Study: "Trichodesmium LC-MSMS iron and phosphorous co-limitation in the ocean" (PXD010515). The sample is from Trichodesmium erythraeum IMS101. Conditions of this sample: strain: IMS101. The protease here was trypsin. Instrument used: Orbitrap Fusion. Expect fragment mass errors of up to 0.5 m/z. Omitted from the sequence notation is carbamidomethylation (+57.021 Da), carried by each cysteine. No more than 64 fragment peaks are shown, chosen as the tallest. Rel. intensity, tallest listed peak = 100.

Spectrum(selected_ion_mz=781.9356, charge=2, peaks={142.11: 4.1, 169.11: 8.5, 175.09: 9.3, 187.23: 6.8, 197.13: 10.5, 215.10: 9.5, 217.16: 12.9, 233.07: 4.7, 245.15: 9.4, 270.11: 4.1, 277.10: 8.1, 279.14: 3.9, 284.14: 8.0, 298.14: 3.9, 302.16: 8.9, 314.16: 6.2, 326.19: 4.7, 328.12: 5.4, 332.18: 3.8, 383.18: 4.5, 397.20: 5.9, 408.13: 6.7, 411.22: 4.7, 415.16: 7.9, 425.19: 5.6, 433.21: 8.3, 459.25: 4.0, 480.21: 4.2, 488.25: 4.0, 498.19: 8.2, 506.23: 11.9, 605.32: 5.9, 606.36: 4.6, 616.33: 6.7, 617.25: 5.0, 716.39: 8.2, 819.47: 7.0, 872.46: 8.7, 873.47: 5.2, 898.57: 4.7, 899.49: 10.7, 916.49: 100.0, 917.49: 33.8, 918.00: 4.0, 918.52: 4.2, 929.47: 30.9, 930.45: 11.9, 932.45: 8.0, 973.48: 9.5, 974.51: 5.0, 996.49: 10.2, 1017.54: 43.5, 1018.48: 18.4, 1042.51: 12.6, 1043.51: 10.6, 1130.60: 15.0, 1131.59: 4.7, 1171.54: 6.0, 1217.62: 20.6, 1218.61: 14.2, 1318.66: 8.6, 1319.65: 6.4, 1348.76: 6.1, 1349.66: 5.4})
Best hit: LTMSLTPTLVSMLR
Probability correct: 99%
Competing matches: none found
Mods: none | Error: -0.3 ppm | Matched intensity: 57% | Backbone bonds with an ion: 9 of 13 | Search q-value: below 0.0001 | Source protein: Glycoside hydrolase, family 57 (Tery_0045, Q11AB3) | Residues: 58-71 | Protein's organism: Trichodesmium erythraeum | Observed mass: 1561.857 Da | Order not shown by the fragments: L1-T2, T8-L9, S11-L13
Fragment matches: {"175.09": "y1", "187.23": "a2", "197.13": "b2-H2O", "215.10": "b2", "270.11": "y2-H2O", "328.12": "b3-H2O", "415.16": "b4-H2O", "433.21": "b4", "488.25": "y4-H2O", "506.23": "y4", "605.32": "y5", "716.39": "a7 or y13-H2O++", "819.47": "y7", "898.57": "y8-H2O", "899.49": "y8-NH3", "916.49": "y8", "917.49": "y8 M+1", "1017.54": "y9", "1018.48": "y9 M+1", "1130.60": "y10", "1131.59": "y10 M+1", "1217.62": "y11", "1218.61": "y11 M+1", "1348.76": "y12", "1349.66": "y12 M+1"}